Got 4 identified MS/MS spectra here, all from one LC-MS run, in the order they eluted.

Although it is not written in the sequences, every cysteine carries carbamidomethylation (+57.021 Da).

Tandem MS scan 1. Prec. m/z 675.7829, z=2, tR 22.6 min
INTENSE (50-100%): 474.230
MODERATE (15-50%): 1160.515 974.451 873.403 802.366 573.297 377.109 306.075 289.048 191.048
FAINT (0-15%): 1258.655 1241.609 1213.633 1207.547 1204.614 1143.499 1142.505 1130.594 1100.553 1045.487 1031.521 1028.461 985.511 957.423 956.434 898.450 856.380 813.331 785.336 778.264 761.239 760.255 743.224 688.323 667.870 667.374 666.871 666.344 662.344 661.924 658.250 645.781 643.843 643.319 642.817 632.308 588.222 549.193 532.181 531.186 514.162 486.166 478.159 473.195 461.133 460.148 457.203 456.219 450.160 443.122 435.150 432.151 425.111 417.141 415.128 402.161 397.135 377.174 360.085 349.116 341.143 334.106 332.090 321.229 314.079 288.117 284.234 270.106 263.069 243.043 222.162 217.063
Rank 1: (+43.01)-M(+15.99)DATANDVPSDR (firm, 99%)
Explained intensity: 73%
Fragment annotation: {"191.05": "b1", "270.11": "internal DAT-H2O", "288.12": "internal DAT", "306.08": "b2", "349.12": "a3", "377.11": "b3", "377.17": "y3", "402.16": "internal TAND", "456.22": "y4-H2O", "457.20": "y4-NH3", "460.15": "b4-H2O", "474.23": "y4", "478.16": "b4", "531.19": "b5-H2O", "549.19": "b5", "573.30": "y5", "688.32": "y6", "760.26": "b7-H2O", "761.24": "b7-NH3", "778.26": "b7", "785.34": "y7-NH3", "802.37": "y7", "813.33": "b8-CH4SO", "856.38": "y8-NH3", "873.40": "y8", "956.43": "y9-H2O", "957.42": "y9-NH3", "974.45": "y9", "1028.46": "y10-NH3", "1045.49": "y10", "1142.51": "y11-H2O", "1143.50": "y11-H2O iso1", "1160.52": "y11"}

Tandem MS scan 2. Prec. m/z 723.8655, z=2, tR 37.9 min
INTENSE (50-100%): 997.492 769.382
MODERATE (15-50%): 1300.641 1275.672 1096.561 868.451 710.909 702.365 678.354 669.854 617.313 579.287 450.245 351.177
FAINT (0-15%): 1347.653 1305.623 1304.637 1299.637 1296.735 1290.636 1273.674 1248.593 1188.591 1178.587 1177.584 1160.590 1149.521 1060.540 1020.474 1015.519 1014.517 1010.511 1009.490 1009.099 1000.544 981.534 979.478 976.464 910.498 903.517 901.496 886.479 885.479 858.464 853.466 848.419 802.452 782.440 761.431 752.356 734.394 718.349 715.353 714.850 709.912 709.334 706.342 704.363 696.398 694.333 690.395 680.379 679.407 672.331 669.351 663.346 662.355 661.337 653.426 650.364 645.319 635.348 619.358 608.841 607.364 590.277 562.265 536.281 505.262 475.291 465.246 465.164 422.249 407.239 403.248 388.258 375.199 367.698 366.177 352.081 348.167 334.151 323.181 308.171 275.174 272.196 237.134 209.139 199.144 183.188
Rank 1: (+43.01)-GIHVEVPPAEAER (firm, 99%)
Explained intensity: 50%
Fragment annotation: {"209.14": "internal HV-CO", "237.13": "internal HV", "323.18": "a3", "348.17": "internal HVE-H2O", "351.18": "b3", "366.18": "internal HVE", "375.20": "y3", "422.25": "a4", "450.25": "b4", "465.25": "internal HVEV", "579.29": "b5", "617.31": "y11²⁺", "650.36": "a6", "672.33": "y6", "678.35": "b6", "715.35": "prec-NH3²⁺", "752.36": "y7-NH3", "769.38": "y7", "868.45": "y8", "979.48": "y9-H2O", "997.49": "y9", "1096.56": "y10"}

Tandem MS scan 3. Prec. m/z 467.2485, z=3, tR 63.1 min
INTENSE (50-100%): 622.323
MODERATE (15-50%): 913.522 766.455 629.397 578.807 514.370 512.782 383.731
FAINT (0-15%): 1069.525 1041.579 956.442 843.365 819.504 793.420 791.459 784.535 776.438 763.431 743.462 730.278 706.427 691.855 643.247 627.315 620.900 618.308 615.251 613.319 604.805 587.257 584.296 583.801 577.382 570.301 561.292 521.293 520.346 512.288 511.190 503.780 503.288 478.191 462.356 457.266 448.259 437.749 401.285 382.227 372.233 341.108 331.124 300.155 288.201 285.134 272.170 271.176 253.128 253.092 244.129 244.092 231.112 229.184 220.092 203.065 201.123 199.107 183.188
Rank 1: (+43.01)-LSDQFHDILIR (firm, 99%)
Explained intensity: 76%
Fragment annotation: {"203.07": "internal SD", "244.09": "internal DQ", "244.13": "b2", "253.09": "internal HD", "271.18": "y2-NH3", "285.13": "internal FH", "288.20": "y2", "331.12": "internal SDQ", "383.73": "y6²⁺", "401.29": "y3", "448.26": "y7-H2O²⁺", "457.27": "y7²⁺", "478.19": "internal SDQF", "512.29": "y8-H2O²⁺", "512.78": "y8-NH3²⁺", "514.37": "y4", "521.29": "y8²⁺", "578.81": "y9²⁺", "604.81": "b10-NH3²⁺", "613.32": "b10²⁺", "622.32": "y10²⁺", "629.40": "y5", "766.46": "y6", "913.52": "y7", "1041.58": "y8"}

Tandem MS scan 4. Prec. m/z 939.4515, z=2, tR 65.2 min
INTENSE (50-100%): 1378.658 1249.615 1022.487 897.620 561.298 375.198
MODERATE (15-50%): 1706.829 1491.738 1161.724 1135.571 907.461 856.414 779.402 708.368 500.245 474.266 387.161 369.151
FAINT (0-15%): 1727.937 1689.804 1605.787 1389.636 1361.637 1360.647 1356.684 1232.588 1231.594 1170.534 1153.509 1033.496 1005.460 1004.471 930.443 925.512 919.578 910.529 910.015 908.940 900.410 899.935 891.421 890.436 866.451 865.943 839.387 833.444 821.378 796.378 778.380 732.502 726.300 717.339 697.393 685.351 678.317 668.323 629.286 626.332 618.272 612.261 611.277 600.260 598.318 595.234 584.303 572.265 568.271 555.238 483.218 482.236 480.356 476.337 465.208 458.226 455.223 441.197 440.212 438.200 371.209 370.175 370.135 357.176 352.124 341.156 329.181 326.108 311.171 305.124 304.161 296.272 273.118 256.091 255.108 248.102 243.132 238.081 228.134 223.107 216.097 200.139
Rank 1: (+43.01)-QTNLENLDQAFSVAER (firm, 99%)
Explained intensity: 70%
Fragment annotation: {"200.14": "internal NL-CO", "216.10": "internal TN", "228.13": "internal NL", "243.13": "internal LE", "255.11": "b2-H2O", "256.09": "b2-NH3", "273.12": "b2", "304.16": "y2", "311.17": "internal TNL-H2O", "329.18": "internal TNL", "357.18": "internal NLE", "369.15": "b3-H2O", "370.14": "b3-NH3", "375.20": "y3", "387.16": "b3", "458.23": "internal TNLE", "474.27": "y4", "482.24": "b4-H2O", "483.22": "b4-NH3", "500.25": "b4", "561.30": "y5", "611.28": "b5-H2O", "612.26": "b5-NH3", "629.29": "b5", "708.37": "y6", "726.30": "b6-NH3", "779.40": "y7", "839.39": "b7-NH3", "856.41": "b7", "890.44": "y8-NH3", "907.46": "y8", "930.44": "prec-H2O²⁺", "1004.47": "y9-H2O", "1005.46": "y9-NH3", "1022.49": "y9", "1135.57": "y10", "1153.51": "b10-NH3", "1170.53": "b10", "1231.59": "y11-H2O", "1232.59": "y11-NH3", "1249.62": "y11", "1360.65": "y12-H2O", "1361.64": "y12-NH3", "1378.66": "y12", "1491.74": "y13", "1605.79": "y14", "1689.80": "y15-NH3", "1706.83": "y15"}

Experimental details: The origin of the sample is Homo sapiens. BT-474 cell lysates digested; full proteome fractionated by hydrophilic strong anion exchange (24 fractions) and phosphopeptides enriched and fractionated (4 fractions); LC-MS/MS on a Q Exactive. Sample details: strain: BT-474; material: cultured breast cancer cells; extract: full proteome, hydrophilic strong anion exchange fractionation; fraction: 12. The digesting enzyme was trypsin. The fragmentation method was HCD.